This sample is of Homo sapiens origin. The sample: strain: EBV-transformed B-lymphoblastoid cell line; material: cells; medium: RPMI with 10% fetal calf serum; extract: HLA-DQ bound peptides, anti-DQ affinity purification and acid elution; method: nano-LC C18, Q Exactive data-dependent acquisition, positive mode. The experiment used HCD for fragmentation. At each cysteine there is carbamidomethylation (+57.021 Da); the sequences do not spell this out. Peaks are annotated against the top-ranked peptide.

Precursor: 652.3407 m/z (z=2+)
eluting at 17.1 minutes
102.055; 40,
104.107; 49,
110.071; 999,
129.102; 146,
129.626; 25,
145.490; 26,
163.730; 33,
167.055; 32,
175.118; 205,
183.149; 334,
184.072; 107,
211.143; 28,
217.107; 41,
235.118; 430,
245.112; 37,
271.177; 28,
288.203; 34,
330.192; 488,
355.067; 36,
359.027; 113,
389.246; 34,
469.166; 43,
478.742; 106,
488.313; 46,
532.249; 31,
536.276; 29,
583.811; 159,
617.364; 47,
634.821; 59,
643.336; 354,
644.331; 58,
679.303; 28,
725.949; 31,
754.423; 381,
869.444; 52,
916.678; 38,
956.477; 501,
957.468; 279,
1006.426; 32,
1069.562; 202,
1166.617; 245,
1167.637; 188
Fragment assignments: 175.118 = y1 +R; 288.203 = y2 +L; 389.246 = y3 +T; 488.313 = y4 +V; 617.364 = y5 +E; 754.423 = y6 +H; 869.444 = y7 +D; 956.477 = y8 +S; 478.742 = y8²⁺; 1069.562 = y9 +I; 1166.617 = y10 +P; 583.811 = y10²⁺; 235.118 = b2 +HP; 271.177 = y2-NH3; 217.107 = b2-H2O; 330.192 = b3-H2O; 532.249 = b5-H2O; 643.336 = parent-H2O²⁺; 183.149 = int PI-CO; 211.143 = int PI; 469.166 = int SDHE; 679.303 = int PISDHE; 102.055 = immonium E; 110.071 = immonium H
Suggested sequence: HPISDHEVTLR, almost certain
Formula: C56H90N18O18
Theoretical neutral mass: 1302.6680 Da
Precursor mass error: -0.9 ppm
Measured neutral mass: 1302.667 Da